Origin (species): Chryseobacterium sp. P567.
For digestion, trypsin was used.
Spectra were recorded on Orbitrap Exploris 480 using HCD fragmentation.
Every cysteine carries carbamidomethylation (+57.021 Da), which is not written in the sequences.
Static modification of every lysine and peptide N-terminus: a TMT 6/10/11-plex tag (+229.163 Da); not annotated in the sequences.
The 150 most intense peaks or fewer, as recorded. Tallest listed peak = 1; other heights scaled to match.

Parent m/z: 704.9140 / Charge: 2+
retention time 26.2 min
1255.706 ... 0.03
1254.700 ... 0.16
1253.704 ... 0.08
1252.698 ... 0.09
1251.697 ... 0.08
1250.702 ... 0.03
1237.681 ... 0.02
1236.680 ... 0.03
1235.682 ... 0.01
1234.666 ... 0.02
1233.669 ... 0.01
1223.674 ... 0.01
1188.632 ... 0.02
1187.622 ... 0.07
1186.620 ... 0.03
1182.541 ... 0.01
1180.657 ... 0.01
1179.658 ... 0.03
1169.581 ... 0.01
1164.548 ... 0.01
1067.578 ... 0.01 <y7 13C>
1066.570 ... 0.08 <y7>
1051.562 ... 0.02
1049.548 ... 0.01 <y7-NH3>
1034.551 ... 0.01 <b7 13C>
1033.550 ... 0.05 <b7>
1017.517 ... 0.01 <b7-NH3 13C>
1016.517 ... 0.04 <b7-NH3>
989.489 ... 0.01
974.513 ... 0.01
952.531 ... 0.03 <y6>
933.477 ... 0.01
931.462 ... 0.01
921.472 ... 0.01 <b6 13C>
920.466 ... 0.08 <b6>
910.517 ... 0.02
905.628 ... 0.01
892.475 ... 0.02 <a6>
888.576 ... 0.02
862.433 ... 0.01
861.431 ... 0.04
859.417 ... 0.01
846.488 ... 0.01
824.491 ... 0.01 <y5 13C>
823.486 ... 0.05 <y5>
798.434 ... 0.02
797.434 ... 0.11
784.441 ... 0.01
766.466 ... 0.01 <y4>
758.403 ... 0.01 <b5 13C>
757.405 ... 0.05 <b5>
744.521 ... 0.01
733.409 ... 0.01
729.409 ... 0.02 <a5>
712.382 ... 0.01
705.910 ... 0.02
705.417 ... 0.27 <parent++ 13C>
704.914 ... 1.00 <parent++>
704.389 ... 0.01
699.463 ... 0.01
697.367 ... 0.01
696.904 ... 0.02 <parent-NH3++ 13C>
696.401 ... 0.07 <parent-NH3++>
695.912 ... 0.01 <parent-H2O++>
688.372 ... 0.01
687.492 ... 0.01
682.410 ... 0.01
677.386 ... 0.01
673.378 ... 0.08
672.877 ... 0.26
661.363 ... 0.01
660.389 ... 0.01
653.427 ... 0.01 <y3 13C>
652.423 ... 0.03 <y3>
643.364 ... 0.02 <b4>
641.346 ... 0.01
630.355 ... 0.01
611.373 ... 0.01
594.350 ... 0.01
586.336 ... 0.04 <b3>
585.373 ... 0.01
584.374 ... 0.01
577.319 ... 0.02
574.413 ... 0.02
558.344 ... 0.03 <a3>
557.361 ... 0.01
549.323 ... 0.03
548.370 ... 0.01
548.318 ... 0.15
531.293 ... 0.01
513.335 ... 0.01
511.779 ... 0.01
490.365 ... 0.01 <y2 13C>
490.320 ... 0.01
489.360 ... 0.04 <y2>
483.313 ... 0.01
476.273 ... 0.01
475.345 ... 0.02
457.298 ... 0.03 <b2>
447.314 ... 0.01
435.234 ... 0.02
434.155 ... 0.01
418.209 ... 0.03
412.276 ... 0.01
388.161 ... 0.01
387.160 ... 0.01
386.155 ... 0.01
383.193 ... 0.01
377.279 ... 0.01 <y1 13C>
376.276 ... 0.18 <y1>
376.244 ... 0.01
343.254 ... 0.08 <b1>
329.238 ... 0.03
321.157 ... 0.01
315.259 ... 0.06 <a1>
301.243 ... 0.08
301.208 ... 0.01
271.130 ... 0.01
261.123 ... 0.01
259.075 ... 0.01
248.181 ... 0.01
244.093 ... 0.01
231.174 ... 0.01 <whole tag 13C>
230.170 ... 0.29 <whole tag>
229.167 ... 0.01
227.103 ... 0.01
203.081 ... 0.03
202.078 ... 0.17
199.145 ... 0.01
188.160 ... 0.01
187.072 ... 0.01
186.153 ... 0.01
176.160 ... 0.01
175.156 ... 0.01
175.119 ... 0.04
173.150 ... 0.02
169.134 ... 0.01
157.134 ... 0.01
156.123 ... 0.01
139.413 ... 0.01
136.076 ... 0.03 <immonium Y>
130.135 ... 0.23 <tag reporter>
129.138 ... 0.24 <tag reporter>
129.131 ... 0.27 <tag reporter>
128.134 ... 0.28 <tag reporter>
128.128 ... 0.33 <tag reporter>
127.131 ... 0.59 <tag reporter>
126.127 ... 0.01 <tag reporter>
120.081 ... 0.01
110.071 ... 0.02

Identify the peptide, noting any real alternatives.
INEGNYIK
Chance of being right: 0.99
Alternative assignments: none close

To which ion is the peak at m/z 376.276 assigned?
Assignment for m/z 376.276: y1, i.e. the last residue (K), charge 1+.